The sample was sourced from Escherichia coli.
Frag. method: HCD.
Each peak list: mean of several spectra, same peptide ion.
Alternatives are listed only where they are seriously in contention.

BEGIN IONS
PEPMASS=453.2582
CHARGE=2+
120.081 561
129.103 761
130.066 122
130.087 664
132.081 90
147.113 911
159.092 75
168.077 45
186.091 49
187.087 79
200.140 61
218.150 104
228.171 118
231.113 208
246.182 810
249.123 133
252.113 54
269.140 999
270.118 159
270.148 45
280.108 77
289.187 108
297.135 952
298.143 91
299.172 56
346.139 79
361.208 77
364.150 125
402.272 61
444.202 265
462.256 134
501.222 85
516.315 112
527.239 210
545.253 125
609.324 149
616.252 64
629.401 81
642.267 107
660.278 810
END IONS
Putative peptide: EFLNLAAK
Est. probability: 0.99
Matched intensity: 37%
Bond coverage: 6 of 7
Order taken from the database: E1-F2
Peak identities: 147.113 y1, 218.150 y2, 289.187 y3, 402.272 y4, 516.315 y5, 629.401 y6, 129.103 y1-H2O, 130.087 y1-NH3, 200.140 y2-H2O, 249.123 a2, 299.172 internal NLA, 120.081 Imm-F